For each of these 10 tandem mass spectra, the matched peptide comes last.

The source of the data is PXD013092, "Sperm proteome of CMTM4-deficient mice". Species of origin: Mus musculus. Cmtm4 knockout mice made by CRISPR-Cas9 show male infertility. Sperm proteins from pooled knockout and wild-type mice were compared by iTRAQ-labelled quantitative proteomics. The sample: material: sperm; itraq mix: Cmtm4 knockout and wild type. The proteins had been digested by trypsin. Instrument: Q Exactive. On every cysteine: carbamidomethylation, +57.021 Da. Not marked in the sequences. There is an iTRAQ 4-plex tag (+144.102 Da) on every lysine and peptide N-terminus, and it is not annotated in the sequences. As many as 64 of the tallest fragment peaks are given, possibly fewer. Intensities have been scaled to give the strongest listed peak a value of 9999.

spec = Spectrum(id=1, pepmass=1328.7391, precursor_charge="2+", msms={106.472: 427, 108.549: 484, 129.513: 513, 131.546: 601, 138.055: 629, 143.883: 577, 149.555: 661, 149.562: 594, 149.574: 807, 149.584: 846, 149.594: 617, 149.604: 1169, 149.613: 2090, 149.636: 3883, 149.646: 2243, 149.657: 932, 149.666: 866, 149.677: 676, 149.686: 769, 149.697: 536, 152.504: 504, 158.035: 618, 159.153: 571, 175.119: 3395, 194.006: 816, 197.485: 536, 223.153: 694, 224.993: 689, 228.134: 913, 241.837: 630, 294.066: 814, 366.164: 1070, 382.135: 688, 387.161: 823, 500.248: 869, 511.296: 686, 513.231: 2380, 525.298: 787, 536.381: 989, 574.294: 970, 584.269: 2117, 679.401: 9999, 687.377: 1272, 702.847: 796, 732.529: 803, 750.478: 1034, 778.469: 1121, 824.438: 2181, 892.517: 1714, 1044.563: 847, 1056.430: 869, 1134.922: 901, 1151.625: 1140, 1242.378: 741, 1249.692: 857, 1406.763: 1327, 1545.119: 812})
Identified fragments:
175.119	y1
574.294	y5
687.377	y6
824.438	y7
1406.763	y12
679.401	b3
778.469	b4
892.517	b5
1151.625	b8
500.248	y4-NH3
536.381	a2
750.478	a4
First choice: KFDVNTSAVQVLIEHIGNLDR (0.90)
Modified residues: only the fixed ones
Error: +1.8 ppm
Explained intensity: 38%

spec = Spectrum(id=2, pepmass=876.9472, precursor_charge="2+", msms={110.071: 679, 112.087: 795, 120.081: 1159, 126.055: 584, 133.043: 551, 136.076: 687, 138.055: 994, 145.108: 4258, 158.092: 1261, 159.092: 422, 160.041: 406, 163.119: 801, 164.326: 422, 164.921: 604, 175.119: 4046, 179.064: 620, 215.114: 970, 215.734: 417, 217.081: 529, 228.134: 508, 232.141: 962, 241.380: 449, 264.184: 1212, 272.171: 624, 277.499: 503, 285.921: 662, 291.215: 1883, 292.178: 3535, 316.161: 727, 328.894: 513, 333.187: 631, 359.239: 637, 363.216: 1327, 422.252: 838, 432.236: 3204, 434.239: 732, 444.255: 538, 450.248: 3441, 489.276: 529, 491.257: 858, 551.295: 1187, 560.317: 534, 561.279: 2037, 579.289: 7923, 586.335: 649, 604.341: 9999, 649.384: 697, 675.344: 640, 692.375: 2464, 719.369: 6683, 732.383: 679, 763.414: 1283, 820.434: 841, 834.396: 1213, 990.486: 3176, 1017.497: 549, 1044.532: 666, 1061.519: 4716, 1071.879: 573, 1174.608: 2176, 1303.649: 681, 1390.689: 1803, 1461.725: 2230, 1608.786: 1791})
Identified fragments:
175.119	y1
232.141	y2
333.187	y3
434.239	y4
491.257	y5
604.341	y6
719.369	y7
834.396	y8
990.486	y10
1061.519	y11
1174.608	y12
1303.649	y13
1390.689	y14
1461.725	y15
292.178	b1
363.216	b2
450.248	b3
579.289	b4
692.375	b5
763.414	b6
820.434	b7
158.092	y1-NH3
215.114	y2-NH3
316.161	y3-NH3
586.335	y6-H2O
432.236	b3-H2O
561.279	b4-H2O
264.184	a1
422.252	a3
551.295	a4
217.081	internal SE
228.134	internal AGV
112.087	R-NH3 immonium
120.081	F immonium
145.108	whole tag
First choice: FASEIAGVDDLGTTGR (0.99)
Modified residues: only the fixed ones
Error: -0.8 ppm
Explained intensity: 80%

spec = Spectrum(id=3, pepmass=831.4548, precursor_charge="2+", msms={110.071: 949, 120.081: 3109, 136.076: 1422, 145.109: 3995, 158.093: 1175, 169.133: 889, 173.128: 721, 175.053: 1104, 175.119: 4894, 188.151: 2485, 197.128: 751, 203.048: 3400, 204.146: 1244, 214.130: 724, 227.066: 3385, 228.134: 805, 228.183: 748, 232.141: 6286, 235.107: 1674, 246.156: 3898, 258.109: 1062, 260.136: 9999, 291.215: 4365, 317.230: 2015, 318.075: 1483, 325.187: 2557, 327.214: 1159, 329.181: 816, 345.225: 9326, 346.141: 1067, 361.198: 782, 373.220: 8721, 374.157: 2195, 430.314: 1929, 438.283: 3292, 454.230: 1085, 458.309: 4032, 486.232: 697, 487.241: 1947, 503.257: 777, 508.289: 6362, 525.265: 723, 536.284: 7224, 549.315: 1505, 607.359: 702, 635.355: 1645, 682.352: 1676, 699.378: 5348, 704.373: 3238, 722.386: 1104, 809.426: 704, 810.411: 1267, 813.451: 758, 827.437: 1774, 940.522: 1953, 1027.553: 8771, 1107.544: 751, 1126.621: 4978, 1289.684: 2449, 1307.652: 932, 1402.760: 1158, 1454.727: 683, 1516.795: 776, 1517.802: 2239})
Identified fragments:
175.119	y1
246.156	y2
503.257	y4
699.378	y6
827.437	y7
940.522	y8
1027.553	y9
1126.621	y10
1289.684	y11
1402.760	y12
260.136	b1
373.220	b2
536.284	b3
635.355	b4
722.386	b5
158.093	y1-NH3
486.232	y4-NH3
682.352	y6-NH3
809.426	y7-H2O
810.411	y7-NH3
704.373	b5-H2O
232.141	a1
345.225	a2
508.289	a3
607.359	a4
169.133	internal PV-CO
197.128	internal PV
228.134	internal VQ
258.109	internal QE
325.187	internal QPV
329.181	internal SIQ
454.230	internal PVQE
525.265	internal PVQEA
136.076	Y immonium
145.109	whole tag
First choice: DLYVSIQPVQEAR (0.99)
Modified residues: only the fixed ones
Error: +2.7 ppm
Explained intensity: 68%

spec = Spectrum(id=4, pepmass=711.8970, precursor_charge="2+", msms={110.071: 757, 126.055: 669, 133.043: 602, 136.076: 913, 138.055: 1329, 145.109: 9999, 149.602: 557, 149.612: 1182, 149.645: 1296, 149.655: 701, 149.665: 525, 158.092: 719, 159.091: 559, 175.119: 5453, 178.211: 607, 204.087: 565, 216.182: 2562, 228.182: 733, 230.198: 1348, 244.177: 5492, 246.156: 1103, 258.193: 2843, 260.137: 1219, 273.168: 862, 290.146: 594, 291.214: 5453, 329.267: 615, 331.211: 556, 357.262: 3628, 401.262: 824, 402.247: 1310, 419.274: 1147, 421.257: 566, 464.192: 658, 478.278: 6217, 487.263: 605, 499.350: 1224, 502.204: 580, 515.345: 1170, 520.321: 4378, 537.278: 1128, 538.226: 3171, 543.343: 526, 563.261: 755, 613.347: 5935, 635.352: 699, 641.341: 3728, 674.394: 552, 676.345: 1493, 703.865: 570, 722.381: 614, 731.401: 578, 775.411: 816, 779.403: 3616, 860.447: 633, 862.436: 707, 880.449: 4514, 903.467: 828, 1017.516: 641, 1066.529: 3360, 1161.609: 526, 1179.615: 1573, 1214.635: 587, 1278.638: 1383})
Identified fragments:
291.214	y1
419.274	y2
520.321	y3
635.352	y4
722.381	y5
779.403	y6
880.449	y7
1066.529	y8
1179.615	y9
244.177	b1
357.262	b2
543.343	b3
903.467	b7
401.262	y2-H2O
402.247	y2-NH3
862.436	y7-H2O
1161.609	y9-H2O
216.182	a1
329.267	a2
515.345	a3
159.091	W immonium
145.109	whole tag
First choice: VIWTGSDTQK (0.99)
Modified residues: only the fixed ones
Error: +2.6 ppm
Explained intensity: 49%

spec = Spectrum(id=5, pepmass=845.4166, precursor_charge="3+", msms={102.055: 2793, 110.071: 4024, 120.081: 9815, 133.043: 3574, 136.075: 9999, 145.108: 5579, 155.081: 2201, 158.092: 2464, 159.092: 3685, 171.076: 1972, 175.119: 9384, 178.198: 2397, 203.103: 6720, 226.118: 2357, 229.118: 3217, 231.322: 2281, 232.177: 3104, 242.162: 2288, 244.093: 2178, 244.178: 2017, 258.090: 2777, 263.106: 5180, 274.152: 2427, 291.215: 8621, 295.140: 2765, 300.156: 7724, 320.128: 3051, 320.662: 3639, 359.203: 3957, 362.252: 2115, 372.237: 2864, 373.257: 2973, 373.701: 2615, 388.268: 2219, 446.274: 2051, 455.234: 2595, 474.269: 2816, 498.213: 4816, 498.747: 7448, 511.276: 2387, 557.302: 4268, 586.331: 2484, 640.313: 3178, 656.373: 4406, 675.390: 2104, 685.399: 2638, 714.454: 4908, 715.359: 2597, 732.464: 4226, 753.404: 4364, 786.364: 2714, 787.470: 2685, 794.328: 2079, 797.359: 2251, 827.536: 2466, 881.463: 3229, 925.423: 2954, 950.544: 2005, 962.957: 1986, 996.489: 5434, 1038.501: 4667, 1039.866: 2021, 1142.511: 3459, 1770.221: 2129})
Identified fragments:
175.119	y1
498.213	y3
797.359	y6
925.423	y7
1038.501	y8
511.276	b3
640.313	b4
320.662	b4²⁺
753.404	b5
881.463	b6
996.489	b7
498.747	b7²⁺
158.092	y1-NH3
300.156	internal ALD
102.055	E immonium
110.071	H immonium
133.043	C(cam) immonium
136.075	Y immonium
145.108	whole tag
First choice: THQEIQDLCNILQALDCYR (0.99)
Modified residues: only the fixed ones
Error: +4.1 ppm
Explained intensity: 39%

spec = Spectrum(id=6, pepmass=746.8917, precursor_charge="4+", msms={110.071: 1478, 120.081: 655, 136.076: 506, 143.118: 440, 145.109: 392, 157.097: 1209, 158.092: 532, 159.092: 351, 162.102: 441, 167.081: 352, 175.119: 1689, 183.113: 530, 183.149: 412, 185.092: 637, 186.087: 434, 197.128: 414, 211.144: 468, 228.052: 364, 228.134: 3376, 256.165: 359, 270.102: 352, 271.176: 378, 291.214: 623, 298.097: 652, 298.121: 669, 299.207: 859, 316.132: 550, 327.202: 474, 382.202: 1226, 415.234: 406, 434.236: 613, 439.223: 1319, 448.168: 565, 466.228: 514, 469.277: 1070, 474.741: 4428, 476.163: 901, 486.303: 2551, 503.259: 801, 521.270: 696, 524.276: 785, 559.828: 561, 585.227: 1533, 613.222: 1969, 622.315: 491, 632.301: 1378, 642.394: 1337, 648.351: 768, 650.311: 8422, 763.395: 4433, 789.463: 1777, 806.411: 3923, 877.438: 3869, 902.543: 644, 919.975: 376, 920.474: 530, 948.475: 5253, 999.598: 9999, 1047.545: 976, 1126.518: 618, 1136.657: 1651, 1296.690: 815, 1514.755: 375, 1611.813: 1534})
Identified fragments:
175.119	y1
486.303	y4
642.394	y6
789.463	y7
902.543	y8
999.598	y9
1136.657	y10
1296.690	y11
1514.755	y13
1611.813	y14
806.411	y14²⁺
919.975	y17²⁺
434.236	b3
521.270	b4
650.311	b5
763.395	b6
877.438	b7
948.475	b8
1047.545	b9
158.092	y1-NH3
271.176	y2-NH3
469.277	y4-NH3
559.828	y10-H2O²⁺
503.259	b4-H2O
632.301	b5-H2O
622.315	a5
920.474	a8
157.097	internal VG
167.081	internal PS-H2O
183.149	internal PI-CO
185.092	internal PS
186.087	internal NA
197.128	internal VP
211.144	internal PI
228.134	internal IN
256.165	internal VVG
270.102	internal CH-CO
298.097	internal CH
298.121	internal PSM-H2O
316.132	internal PSM
327.202	internal AVVG
415.234	internal PIFG
476.163	internal PSMC
613.222	internal PSMCH
110.071	H immonium
120.081	F immonium
145.109	whole tag
First choice: TTSSEINAVVGAVPSMCHPIFGVPTIR (0.99)
Modified residues: only the fixed ones
Error: -0.1 ppm
Explained intensity: 82%

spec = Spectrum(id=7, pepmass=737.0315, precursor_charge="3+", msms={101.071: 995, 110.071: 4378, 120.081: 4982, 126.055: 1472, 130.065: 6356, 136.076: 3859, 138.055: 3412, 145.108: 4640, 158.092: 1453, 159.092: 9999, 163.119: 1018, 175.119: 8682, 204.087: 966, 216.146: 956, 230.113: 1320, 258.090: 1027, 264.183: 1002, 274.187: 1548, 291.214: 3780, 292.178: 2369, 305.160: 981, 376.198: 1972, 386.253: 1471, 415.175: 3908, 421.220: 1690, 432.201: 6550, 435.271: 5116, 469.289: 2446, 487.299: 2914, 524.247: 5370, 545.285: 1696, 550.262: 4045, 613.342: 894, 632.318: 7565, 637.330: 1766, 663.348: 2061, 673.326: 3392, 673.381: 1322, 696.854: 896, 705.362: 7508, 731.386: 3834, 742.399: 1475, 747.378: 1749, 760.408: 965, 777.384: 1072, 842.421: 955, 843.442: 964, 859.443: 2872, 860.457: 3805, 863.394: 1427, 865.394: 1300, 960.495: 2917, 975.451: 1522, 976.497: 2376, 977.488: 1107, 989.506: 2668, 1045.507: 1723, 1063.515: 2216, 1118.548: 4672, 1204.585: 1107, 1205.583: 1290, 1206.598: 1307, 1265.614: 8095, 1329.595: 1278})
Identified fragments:
175.119	y1
432.201	y3
545.285	y4
632.318	y5
731.386	y6
859.443	y7
960.495	y8
216.146	b1
386.253	b3
487.299	b4
673.381	b5
760.408	b6
1063.515	b9
158.092	y1-NH3
415.175	y3-NH3
842.421	y7-NH3
421.220	y7-H2O²⁺
469.289	b4-H2O
742.399	b6-H2O
843.442	b7-H2O
1045.507	b9-H2O
101.071	Q immonium
159.092	W immonium
145.108	whole tag
First choice: ALGTWSTDSWTQVSLPCR (0.99)
Modified residues: only the fixed ones
Error: -1.3 ppm
Explained intensity: 41%

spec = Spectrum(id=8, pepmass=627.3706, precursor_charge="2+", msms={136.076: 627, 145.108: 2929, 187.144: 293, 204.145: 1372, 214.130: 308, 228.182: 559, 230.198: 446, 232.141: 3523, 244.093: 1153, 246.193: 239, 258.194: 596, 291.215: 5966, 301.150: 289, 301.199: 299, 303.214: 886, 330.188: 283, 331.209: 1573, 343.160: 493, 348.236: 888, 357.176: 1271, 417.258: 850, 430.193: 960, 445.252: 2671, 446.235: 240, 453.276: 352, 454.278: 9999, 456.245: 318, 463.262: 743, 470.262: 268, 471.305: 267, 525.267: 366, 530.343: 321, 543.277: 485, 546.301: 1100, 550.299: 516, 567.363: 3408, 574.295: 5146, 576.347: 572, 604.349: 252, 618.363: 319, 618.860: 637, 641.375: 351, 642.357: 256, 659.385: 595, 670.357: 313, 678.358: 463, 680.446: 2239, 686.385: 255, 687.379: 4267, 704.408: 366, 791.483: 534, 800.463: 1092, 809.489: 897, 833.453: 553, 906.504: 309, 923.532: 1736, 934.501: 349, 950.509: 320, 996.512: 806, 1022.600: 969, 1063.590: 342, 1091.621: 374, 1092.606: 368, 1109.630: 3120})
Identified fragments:
291.215	y1
454.278	y2
567.363	y3
680.446	y4
809.489	y5
923.532	y6
1022.600	y7
232.141	b1
331.209	b2
445.252	b3
574.295	b4
687.379	b5
800.463	b6
791.483	y5-H2O
906.504	y6-NH3
670.357	b5-NH3
204.145	a1
303.214	a2
417.258	a3
546.301	a4
659.385	a5
618.363	prec-H2O²⁺
618.860	prec-NH3²⁺
244.093	internal NE
343.160	internal VNE
357.176	internal NEL
456.245	internal VNEL
470.262	internal NELI
136.076	Y immonium
145.108	whole tag
First choice: SVNELIYK (0.99)
Modified residues: only the fixed ones
Error: -0.3 ppm
Explained intensity: 77%

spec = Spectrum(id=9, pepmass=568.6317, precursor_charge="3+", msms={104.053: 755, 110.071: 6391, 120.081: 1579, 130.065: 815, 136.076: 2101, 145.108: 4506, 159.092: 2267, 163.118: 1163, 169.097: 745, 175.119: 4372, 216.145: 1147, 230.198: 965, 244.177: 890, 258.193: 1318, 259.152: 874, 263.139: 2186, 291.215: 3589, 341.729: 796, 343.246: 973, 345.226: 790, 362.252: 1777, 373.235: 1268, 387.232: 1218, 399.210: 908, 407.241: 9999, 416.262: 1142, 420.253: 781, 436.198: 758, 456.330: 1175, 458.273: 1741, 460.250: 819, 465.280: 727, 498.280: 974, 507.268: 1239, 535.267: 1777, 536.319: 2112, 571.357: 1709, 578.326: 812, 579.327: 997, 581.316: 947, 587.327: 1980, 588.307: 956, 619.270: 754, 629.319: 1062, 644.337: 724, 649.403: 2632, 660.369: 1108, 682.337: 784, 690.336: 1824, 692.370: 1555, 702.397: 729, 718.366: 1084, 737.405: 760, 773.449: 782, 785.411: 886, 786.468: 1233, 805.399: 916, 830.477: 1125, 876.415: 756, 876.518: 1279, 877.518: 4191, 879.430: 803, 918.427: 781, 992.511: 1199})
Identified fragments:
175.119	y1
536.319	y4
649.403	y5
786.468	y6
345.226	b2
690.336	b5
918.427	b7
104.053	M immonium
110.071	H immonium
136.076	Y immonium
145.108	whole tag
First choice: TVCQGPMHLVYVR (0.98)
Modified residues: only the fixed ones
Error: -2.1 ppm
Explained intensity: 27%

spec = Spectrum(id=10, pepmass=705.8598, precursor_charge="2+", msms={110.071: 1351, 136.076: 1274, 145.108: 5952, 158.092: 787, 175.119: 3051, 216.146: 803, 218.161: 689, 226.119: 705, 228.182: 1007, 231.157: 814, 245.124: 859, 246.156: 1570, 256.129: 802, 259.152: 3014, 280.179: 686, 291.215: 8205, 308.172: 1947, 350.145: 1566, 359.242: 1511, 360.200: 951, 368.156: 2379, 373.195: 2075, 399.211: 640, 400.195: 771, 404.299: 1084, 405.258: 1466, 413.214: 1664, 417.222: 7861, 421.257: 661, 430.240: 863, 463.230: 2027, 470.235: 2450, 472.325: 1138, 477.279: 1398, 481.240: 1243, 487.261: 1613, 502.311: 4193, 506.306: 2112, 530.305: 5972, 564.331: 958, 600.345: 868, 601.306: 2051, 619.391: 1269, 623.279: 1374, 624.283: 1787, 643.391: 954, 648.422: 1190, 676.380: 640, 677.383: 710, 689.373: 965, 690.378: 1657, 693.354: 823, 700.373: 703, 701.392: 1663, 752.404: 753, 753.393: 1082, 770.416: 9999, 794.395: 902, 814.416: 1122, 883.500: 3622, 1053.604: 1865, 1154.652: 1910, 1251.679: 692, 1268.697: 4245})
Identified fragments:
291.215	y1
689.373	y4
216.146	b1
623.279	b4
136.076	Y immonium
145.108	whole tag
First choice: AYEDVPWDK (0.90)
Modified residues: only the fixed ones
Error: -1.4 ppm
Explained intensity: 15%